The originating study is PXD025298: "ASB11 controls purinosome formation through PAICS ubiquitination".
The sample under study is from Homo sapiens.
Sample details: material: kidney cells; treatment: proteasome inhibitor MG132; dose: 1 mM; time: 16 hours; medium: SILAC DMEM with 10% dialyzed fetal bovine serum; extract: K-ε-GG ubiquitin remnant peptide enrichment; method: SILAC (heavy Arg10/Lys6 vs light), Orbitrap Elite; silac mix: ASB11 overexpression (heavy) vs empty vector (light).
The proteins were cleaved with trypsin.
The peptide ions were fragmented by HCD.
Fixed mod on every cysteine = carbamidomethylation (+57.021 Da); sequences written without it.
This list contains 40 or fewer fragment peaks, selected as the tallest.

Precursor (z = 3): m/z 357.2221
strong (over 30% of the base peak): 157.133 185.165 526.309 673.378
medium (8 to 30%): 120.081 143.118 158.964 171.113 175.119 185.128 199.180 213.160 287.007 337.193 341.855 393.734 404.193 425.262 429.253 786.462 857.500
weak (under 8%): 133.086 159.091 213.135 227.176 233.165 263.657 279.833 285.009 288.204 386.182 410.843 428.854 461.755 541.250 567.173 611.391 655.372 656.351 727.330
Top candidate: LVAIFTHLR (confidence 0.99)
Modified residues: none | Chemical formula: C51H84N14O11 | Calculated mass: 1068.6444 Da | Error: +0.1 ppm | Explained intensity: 74% | Bonds covered: 7 of 8 | Neutral mass: 1068.644 Da
Peak identities: 673.378 y5+ | 157.133 int AI-CO | 185.165 a2+ | 526.309 y4+ | 337.193 y5++ | 786.462 y6+ | 120.081 Imm-F | 429.253 y7++ | 425.262 y3+ | 185.128 int AI | 393.734 y6++ | 171.113 int VA | 213.160 b2+ | 143.118 int VA-CO | 857.500 y7+ | 175.119 y1+ | 263.657 y4++ | 386.182 int FTH | 213.135 y3++ | 288.204 y2+ | 655.372 y5-H2O+ | 656.351 y5-NH3+